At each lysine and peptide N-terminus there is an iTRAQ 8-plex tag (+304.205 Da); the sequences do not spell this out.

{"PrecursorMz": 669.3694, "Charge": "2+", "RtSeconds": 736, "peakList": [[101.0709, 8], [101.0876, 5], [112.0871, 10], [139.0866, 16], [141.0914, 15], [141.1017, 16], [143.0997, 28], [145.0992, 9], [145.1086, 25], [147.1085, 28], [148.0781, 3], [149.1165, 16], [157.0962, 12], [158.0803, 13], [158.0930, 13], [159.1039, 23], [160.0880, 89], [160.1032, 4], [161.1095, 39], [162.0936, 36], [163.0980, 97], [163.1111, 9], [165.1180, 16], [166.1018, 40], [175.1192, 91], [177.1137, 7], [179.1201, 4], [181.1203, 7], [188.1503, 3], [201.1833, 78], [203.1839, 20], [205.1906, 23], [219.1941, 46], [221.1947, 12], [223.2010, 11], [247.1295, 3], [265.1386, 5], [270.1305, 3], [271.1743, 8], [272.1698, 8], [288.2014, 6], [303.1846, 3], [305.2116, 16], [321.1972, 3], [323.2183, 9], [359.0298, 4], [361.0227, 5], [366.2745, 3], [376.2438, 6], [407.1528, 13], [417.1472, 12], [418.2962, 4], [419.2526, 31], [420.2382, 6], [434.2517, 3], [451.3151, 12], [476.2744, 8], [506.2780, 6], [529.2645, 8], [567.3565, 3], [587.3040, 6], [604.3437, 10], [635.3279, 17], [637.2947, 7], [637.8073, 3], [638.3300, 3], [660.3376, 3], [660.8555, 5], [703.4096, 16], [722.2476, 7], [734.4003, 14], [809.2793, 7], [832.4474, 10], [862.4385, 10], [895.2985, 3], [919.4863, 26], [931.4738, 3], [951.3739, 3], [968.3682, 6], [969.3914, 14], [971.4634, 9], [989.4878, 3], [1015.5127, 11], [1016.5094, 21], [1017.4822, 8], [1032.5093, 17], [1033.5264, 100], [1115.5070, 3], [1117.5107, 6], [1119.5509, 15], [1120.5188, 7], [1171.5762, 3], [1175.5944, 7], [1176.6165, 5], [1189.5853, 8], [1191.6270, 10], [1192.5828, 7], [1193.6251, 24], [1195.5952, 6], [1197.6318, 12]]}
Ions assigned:
  101.0709 Imm-Q
  112.0871 Imm-R-17
  158.0930 y1-17
  175.1192 y1
  271.1743 y2-17
  288.2014 y2
  305.2116 whole tag
  419.2526 b1
  476.2744 y4
  506.2780 b2
  587.3040 y5-17
  604.3437 y5
  635.3279 b3
  660.8555 prec-17^2
  703.4096 y6
  734.4003 b4
  832.4474 y7
  919.4863 y8
  931.4738 b6-18
  1032.5093 b7-18
  1033.5264 b7-17
Assignment: NSEVQSTLR
Confidence in the match: 99%
Modified residues: only the fixed ones | Monoisotopic mass: 1336.7253 Da | Share of listed intensity explained: 28% | Cleavages seen: 7 of 8 | Organism: Acanthochromis polyacanthus | Precursor neutral mass: 1336.724 Da | Order not fixed by the main ion series: S6-T7

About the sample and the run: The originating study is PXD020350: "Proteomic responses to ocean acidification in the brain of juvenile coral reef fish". The sample comes from Acanthochromis polyacanthus. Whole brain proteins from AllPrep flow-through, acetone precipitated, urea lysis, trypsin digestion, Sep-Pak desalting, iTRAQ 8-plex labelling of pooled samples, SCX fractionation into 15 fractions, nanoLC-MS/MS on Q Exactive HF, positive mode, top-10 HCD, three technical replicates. Sample conditions: material: whole brain; time: juvenile, 5 weeks old; extract: protein, tryptic peptides, SCX fractionated; mixed channels: control and elevated CO2 (short-term, long-term, inter-generational) for sensitive and tolerant parental phenotypes. Digestion protease: trypsin. For these measurements the instrument was Q Exactive HF.